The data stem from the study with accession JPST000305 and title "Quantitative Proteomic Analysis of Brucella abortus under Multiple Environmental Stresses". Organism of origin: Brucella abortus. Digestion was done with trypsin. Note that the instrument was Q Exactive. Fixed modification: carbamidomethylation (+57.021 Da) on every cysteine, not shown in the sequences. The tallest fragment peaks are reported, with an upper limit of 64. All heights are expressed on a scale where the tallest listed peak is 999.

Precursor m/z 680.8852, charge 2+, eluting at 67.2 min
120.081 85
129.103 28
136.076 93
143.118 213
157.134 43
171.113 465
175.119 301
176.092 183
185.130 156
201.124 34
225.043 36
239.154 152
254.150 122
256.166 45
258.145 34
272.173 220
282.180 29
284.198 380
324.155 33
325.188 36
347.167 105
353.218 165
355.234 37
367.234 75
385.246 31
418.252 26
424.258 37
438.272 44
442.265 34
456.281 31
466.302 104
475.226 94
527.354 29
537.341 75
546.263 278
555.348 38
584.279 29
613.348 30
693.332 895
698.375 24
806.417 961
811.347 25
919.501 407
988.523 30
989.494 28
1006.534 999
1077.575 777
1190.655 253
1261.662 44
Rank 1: VALASLIFAQGDR
Probability correct: 99%
Alternative assignments: none
Mods: none
Theoretical neutral mass: 1359.7510 Da
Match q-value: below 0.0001
Protein's organism: Brucella abortus
Measured neutral mass: 1359.756 Da
Stretches of unproven order: V1-A2, G11-D12
Assignments:
  1006.534 y9
  806.417 y7
  693.332 y6
  1077.575 y10
  171.113 b2
  919.501 y8
  284.198 b3
  175.119 y1
  546.263 y5
  1190.655 y11
  143.118 a2
  185.130 internal-AL
  347.167 y3
  475.226 y4
  120.081 F immonium
  537.341 b6-H2O
  256.166 internal-ALA
  157.134 internal-AL-CO
  555.348 b6
  355.234 b4
  424.258 b5-H2O
  201.124 internal-SL
  442.265 b5
  385.246 internal-LASL
  988.523 y9-H2O
  527.354 a6